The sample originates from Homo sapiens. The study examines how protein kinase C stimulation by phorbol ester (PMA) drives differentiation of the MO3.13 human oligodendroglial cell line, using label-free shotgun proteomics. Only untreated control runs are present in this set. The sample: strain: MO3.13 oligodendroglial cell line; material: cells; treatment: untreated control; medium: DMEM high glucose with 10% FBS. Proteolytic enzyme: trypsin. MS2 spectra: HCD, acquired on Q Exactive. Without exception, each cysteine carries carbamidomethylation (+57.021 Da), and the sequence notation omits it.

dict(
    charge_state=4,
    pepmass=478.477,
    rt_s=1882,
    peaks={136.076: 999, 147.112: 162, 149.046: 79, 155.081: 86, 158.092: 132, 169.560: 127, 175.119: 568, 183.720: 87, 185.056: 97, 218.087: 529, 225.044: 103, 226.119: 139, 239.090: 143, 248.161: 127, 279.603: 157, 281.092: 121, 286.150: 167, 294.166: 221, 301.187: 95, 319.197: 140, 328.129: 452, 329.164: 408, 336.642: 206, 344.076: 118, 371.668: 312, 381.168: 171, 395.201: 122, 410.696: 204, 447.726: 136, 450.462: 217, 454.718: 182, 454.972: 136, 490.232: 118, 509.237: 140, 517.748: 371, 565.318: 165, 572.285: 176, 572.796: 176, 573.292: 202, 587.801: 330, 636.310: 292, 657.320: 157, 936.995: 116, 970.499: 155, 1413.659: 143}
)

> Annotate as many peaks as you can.
Imm-Y = 136.076, y1 = 147.112, y2 = 248.161, b2 = 294.166, y3-H2O = 301.187, y3 = 319.197, b5++ = 329.164, b6++ = 410.696, b8++ = 517.748, b5 = 657.320

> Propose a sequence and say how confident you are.
RHPEHYVDYTYMATK
Confidence in the match: 0.99
Other possibilities: none in contention

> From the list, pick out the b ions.
b2, b5, b6 and b8.

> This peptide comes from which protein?
Zinc finger protein 462 (ZNF462, Q96JM2), residues 1334 to 1348.